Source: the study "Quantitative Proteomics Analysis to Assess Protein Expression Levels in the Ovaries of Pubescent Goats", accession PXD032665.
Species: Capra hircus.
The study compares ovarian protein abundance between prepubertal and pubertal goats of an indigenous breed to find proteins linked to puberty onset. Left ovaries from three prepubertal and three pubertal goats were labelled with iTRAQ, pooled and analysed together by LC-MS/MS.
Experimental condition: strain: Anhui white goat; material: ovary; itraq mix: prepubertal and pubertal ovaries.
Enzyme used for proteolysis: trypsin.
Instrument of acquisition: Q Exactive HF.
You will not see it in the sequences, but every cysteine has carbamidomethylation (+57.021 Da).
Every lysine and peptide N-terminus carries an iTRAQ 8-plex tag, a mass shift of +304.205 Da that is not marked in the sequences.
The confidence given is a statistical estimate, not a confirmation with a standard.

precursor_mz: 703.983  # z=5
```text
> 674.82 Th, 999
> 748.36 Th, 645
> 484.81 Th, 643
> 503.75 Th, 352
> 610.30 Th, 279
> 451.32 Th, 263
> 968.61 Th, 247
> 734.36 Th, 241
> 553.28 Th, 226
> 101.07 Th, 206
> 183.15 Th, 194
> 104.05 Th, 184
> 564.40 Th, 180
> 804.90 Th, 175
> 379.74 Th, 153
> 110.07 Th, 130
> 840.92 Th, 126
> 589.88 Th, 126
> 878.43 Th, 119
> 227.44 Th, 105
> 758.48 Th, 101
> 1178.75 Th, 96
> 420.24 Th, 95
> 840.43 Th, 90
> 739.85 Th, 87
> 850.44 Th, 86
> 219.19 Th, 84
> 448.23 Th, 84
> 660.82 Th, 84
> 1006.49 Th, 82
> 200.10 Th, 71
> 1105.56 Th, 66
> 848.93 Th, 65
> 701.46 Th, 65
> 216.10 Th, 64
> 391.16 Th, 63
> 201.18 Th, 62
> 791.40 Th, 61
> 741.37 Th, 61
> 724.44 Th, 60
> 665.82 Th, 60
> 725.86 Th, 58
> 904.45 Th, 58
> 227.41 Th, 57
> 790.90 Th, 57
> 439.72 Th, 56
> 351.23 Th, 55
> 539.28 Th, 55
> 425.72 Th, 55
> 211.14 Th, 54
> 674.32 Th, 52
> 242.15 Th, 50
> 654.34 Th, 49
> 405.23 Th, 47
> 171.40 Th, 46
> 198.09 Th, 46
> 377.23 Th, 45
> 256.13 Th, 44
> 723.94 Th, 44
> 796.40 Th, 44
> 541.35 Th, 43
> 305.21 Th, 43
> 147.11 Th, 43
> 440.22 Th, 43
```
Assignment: DFSSHQVNEFLAQMLQSAPLPLGHIK, probability 0.99
Modifications: only the fixed ones
Matched intensity: 83%
Bonds covered: 19 of 25
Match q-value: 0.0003
Measured neutral mass: 3514.879 Da
Order not shown by the fragments: F2-S3, M14-A18, P21-L22
Matched peaks:
```text
> 674.82 Th, 999 = b9++
> 748.36 Th, 645 = b10++
> 484.81 Th, 643 = y6++
> 503.75 Th, 352 = b6++
> 610.30 Th, 279 = b8++
> 451.32 Th, 263 = y1+
> 968.61 Th, 247 = y6+
> 734.36 Th, 241 = ?
> 553.28 Th, 226 = b7++
> 101.07 Th, 206 = imm Q
> 183.15 Th, 194 = internal PL-CO
> 104.05 Th, 184 = imm M
> 564.40 Th, 180 = y2+
> 804.90 Th, 175 = b11++
> 379.74 Th, 153 = y4++
> 110.07 Th, 130 = imm H
> 840.92 Th, 126 = b12++ isotope
> 589.88 Th, 126 = y8++
> 878.43 Th, 119 = b5+
> 227.44 Th, 105 = ?
> 758.48 Th, 101 = y4+
> 1178.75 Th, 96 = y8+
> 420.24 Th, 95 = b1+
> 840.43 Th, 90 = b12++
> 739.85 Th, 87 = b10-NH3++
> 850.44 Th, 86 = a5+
> 219.19 Th, 84 = ?
> 448.23 Th, 84 = ?
> 660.82 Th, 84 = ?
> 1006.49 Th, 82 = b6+
> 200.10 Th, 71 = internal AQ
> 1105.56 Th, 66 = b7+
> 848.93 Th, 65 = ?
> 701.46 Th, 65 = y3+
> 216.10 Th, 64 = internal QS
> 391.16 Th, 63 = internal NEF
> 201.18 Th, 62 = ?
> 791.40 Th, 61 = ?
> 741.37 Th, 61 = b4+
> 724.44 Th, 60 = y11-H2O++ isotope
> 665.82 Th, 60 = b9-H2O++
> 725.86 Th, 58 = ?
> 904.45 Th, 58 = b13++
> 227.41 Th, 57 = ?
> 790.90 Th, 57 = ?
> 439.72 Th, 56 = b5++
> 351.23 Th, 55 = y3++
> 539.28 Th, 55 = ?
> 425.72 Th, 55 = ?
> 211.14 Th, 54 = internal PL
> 674.32 Th, 52 = ?
> 242.15 Th, 50 = internal LQ
> 654.34 Th, 49 = b3+
> 405.23 Th, 47 = internal PLGH
> 171.40 Th, 46 = ?
> 198.09 Th, 46 = internal QS-H2O
> 377.23 Th, 45 = ?
> 256.13 Th, 44 = ?
> 723.94 Th, 44 = y11-H2O++
> 796.40 Th, 44 = ?
> 541.35 Th, 43 = y7++
> 305.21 Th, 43 = ?
> 147.11 Th, 43 = ?
> 440.22 Th, 43 = ?
```